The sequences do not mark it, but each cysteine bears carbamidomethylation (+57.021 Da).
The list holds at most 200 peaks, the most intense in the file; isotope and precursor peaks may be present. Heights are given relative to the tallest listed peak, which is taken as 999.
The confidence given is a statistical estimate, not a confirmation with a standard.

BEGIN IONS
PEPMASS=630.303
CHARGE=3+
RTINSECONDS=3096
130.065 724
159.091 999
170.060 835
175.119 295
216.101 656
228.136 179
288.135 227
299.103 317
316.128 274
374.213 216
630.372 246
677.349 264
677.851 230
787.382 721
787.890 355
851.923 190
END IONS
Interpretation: WEGYAGVAPTPDRDQAR
Probability: 90%
Calculated monoisotopic mass: 1887.8864 Da
Matched intensity: 59%
Cleavages seen: 5 of 16
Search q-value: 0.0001
Order not fixed by the main ion series: G3-Y4, A5-D14, Q15-A16
Explained peaks:
159.091 immonium W
175.119 y1
228.136 int(AGV)
288.135 a2
316.128 b2
374.213 y3
677.349 y13²⁺
677.851 y13²⁺ M+1
787.382 y15²⁺
787.890 y15²⁺ M+1
851.923 y16²⁺

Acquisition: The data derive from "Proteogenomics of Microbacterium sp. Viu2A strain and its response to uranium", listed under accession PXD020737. The analysed material came from Microbacterium sp. Sample conditions: strain: Viu2A. enzyme=trypsin. The instrument was Q Exactive HF.